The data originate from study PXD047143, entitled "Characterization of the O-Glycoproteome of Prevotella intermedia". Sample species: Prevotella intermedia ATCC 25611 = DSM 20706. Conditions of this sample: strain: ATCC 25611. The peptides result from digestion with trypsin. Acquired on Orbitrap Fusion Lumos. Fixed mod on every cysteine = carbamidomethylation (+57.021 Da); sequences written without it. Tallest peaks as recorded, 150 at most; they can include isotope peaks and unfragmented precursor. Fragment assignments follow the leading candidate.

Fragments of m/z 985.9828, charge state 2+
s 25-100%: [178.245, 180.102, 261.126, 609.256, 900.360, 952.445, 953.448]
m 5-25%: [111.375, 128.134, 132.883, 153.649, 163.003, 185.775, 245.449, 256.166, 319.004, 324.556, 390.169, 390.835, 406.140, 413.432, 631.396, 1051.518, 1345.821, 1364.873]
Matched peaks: 952.445: y8; 953.448: y8 M+1; 609.256: y5; 261.126: b2; 1051.518: y9; 390.169: b3
Possible peptides:
- LM[Oxidation]EFLGNVVPFVSEMDK [fairly confident, 90%]
Modified residues: oxidation on M2
Chemical formula: C89H139N19O27S2
Calculated mass: 1969.9529 Da
Matched intensity: 34%
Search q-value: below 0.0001
Neutral mass: 1969.951 Da